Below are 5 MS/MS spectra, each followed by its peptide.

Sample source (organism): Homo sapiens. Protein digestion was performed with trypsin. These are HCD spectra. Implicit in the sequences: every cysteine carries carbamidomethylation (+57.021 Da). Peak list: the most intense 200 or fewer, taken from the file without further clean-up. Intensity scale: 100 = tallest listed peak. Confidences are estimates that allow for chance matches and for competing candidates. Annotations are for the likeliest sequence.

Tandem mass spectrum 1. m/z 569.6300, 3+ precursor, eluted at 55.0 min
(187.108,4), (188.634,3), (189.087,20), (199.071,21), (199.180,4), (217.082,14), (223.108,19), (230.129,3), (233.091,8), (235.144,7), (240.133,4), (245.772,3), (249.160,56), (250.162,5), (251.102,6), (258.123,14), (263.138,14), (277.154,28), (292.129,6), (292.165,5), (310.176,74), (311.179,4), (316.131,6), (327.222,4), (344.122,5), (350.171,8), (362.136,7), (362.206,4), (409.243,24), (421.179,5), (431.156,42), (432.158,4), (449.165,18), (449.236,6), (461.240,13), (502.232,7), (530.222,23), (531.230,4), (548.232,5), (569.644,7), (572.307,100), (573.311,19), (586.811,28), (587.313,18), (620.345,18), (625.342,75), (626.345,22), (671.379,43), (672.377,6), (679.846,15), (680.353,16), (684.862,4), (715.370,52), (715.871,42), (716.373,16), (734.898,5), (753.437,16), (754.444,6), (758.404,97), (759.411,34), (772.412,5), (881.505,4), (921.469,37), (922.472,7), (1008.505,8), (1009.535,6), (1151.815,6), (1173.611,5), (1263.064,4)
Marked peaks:
292.165,y2-H2O
310.176,y2
311.179,y2 M+1
350.171,int. YSV
362.206,int. VYV
409.243,y3
449.236,int. SVYV
461.240,y7²⁺
572.307,y4
573.311,y4 M+1
671.379,y5
672.377,y5 M+1
758.404,y6
759.411,y6 M+1
921.469,y7
922.472,y7 M+1
1008.505,y8
Candidates, best first:
1. [Acetyl]-RSRKESYSVYVYK (confidence 90%)
Calculated monoisotopic mass: 1705.8788 Da; Residues whose order the peaks leave open: R1-E5, Y12-K13

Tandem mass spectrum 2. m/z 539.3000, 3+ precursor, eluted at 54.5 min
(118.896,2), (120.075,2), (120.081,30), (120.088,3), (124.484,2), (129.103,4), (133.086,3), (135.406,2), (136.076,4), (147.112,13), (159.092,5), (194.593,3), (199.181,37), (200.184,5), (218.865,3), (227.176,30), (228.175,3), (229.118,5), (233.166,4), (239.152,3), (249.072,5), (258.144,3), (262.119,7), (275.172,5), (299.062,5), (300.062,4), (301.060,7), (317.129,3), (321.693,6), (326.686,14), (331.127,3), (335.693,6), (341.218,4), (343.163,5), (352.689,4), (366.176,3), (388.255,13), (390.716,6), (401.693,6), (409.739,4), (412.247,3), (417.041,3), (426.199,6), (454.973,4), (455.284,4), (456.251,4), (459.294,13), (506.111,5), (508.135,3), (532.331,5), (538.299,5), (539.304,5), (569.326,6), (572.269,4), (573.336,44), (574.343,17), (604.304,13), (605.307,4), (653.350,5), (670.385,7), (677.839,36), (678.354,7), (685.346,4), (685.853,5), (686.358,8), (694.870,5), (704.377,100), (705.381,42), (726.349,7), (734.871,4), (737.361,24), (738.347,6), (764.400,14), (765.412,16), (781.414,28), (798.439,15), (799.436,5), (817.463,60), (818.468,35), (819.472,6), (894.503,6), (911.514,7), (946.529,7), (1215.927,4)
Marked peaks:
129.103,y1-H2O
147.112,y1
199.181,a2
200.184,a2 M+1
227.176,b2
229.118,int. LD
258.144,y2-NH3
275.172,y2
317.129,int. MNA
331.127,int. DNT
343.163,int. LDN
352.689,y6²⁺
388.255,y3
455.284,b4
459.294,y4
569.326,b5
573.336,y5
574.343,y5 M+1
653.350,b6-NH3
670.385,b6
685.853,y12-H2O²⁺
686.358,y12-NH3²⁺
694.870,y12²⁺
704.377,y6
705.381,y6 M+1
781.414,b7-NH3
798.439,b7
799.436,b7 M+1
817.463,y7
818.468,y7 M+1
819.472,y7 M+2
894.503,b8-NH3
911.514,b8
Candidates, best first:
1. LLLDNTQIMNALQK with an M+1 precursor (confidence 90%)
Calculated monoisotopic mass: 1613.8811 Da; From protein: Origin recognition complex subunit 4 (ORC4, O43929); Taxon: Homo sapiens; Residues whose order the peaks leave open: L3-D4

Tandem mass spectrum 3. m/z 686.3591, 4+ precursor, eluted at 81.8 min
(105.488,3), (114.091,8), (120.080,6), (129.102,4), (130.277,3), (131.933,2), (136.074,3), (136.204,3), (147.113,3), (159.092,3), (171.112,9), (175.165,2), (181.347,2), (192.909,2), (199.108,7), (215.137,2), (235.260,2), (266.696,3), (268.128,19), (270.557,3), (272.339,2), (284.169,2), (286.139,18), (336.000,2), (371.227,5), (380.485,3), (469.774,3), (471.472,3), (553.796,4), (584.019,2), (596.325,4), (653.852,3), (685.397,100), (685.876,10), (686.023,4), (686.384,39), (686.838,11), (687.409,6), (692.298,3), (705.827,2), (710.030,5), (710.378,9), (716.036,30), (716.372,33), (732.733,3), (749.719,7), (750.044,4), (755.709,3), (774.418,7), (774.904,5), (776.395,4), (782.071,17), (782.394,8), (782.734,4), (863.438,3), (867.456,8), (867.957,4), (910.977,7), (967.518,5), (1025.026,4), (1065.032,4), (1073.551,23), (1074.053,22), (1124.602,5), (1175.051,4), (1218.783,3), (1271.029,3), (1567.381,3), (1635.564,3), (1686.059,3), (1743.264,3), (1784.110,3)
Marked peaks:
114.091,a1
129.102,y1-H2O
147.113,y1
159.092,imm(W)
171.112,int. GL
199.108,int. PT
268.128,b3-H2O
284.169,y2
286.139,b3
596.325,y11²⁺
653.852,y12²⁺
710.378,y13²⁺
716.036,y19³⁺
716.372,y19³⁺ M+1
749.719,y20³⁺
774.418,y14²⁺
782.071,y21³⁺
867.456,y15²⁺
867.957,y15²⁺ M+1
910.977,y16²⁺
967.518,y17²⁺
1025.026,y18²⁺
1065.032,y19-NH3²⁺
1073.551,y19²⁺
1074.053,y19²⁺ M+1
Candidates, best first:
1. [Acetyl]-VSGLPTPDLSWQLDGKPVRPDSAHK (confidence 98%)
Calculated monoisotopic mass: 2741.4137 Da; From protein: Palladin (PALLD, Q8WX93); Taxon: Homo sapiens; Residues whose order the peaks leave open: V1-G3, G15-A23

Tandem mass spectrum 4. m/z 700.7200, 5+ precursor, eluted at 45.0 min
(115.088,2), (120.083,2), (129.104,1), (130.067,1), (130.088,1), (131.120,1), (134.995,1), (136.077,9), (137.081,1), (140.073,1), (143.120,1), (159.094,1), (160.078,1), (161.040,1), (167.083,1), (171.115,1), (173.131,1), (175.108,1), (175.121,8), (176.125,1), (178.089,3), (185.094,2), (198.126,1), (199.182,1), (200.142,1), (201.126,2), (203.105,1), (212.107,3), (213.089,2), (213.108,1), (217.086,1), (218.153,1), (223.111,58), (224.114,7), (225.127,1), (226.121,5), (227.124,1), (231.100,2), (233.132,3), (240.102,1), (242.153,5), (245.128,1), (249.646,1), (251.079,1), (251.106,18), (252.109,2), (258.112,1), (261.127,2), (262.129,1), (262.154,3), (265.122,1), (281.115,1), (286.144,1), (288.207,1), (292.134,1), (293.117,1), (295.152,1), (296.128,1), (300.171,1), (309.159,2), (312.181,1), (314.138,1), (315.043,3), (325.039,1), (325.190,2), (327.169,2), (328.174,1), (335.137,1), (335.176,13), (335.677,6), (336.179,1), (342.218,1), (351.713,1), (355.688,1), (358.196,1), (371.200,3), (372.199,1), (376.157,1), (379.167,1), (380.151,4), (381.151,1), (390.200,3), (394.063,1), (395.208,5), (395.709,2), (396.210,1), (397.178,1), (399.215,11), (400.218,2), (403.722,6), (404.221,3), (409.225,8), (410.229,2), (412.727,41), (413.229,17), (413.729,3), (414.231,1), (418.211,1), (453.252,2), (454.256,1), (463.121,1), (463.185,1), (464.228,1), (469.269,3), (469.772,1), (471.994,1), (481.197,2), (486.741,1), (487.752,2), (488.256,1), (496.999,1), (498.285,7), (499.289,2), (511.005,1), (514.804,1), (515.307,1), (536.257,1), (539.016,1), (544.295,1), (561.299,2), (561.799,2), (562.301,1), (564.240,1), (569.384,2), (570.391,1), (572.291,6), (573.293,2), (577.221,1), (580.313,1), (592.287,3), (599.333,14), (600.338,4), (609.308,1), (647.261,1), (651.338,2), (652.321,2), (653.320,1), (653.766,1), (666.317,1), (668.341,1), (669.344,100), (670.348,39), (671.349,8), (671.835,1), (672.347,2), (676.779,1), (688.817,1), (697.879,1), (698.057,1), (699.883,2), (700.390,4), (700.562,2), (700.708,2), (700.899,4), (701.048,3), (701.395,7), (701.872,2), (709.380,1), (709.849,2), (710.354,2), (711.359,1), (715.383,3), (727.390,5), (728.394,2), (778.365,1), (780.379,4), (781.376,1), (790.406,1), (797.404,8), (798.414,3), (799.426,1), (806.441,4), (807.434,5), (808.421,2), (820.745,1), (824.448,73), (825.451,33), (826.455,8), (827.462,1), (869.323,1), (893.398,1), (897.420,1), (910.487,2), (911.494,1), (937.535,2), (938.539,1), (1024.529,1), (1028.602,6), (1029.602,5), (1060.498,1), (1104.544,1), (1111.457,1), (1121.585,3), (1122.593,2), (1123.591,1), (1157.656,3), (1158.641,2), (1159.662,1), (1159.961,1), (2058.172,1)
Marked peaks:
136.077,imm(Y)
137.081,imm(Y) M+1
159.094,imm(W)
175.121,y1
176.125,y1 M+1
249.646,y4²⁺
295.152,y2-NH3
300.171,y5²⁺
309.159,int. PQT-H2O
312.181,y2
327.169,int. PQT
328.174,int. PQT M+1
355.688,y6-NH3²⁺
376.157,int. YPD
399.215,y3
400.218,y3 M+1
403.722,y7-H2O²⁺
404.221,y7-H2O²⁺ M+1
412.727,y7²⁺
413.229,y7²⁺ M+1
413.729,y7²⁺ M+2
414.231,y7²⁺ M+3
469.269,y8²⁺
469.772,y8²⁺ M+1
498.285,y4
499.289,y4 M+1
599.333,y5
600.338,y5 M+1
709.380,y6-H2O
727.390,y6
728.394,y6 M+1
806.441,y7-H2O
824.448,y7
825.451,y7 M+1
826.455,y7 M+2
827.462,y7 M+3
937.535,y8
938.539,y8 M+1
Candidates, best first:
1. GEYPDYQQWM[Oxidation]GLSDSIRSCCLIPQTVSHR (confidence 90%)
Calculated monoisotopic mass: 3498.5755 Da; From protein: Gamma-crystallin C (CRYGC, P07315); Taxon: Homo sapiens; Residues whose order the peaks leave open: G1-L21

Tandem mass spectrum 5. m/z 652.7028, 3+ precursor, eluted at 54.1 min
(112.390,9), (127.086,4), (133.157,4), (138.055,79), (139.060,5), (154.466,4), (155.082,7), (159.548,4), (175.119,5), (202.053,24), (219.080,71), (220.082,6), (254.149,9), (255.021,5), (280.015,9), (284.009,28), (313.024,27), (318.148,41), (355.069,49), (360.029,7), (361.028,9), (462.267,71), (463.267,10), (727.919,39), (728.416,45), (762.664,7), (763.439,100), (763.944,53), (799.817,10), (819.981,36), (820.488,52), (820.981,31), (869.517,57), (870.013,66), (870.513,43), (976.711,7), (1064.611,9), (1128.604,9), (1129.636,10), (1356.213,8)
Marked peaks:
155.082,b2-CH4SO
175.119,y1
219.080,b2
220.082,b2 M+1
254.149,b3-CH4SO
318.148,b3
462.267,y4
463.267,y4 M+1
727.919,y13²⁺
728.416,y13²⁺ M+1
763.439,y14²⁺
763.944,y14²⁺ M+1
819.981,y15²⁺
820.488,y15²⁺ M+1
869.517,y16²⁺
870.013,y16²⁺ M+1
870.513,y16²⁺ M+2
Candidates, best first:
1. AM[Oxidation]VLAGLRPEIVLDISSR (confidence 90%)
Calculated monoisotopic mass: 1955.0874 Da; From protein: E3 ubiquitin-protein ligase CCNB1IP1 (CCNB1IP1, Q9NPC3); Taxon: Homo sapiens; Residues whose order the peaks leave open: A1-M2, G6-D14, I15-S17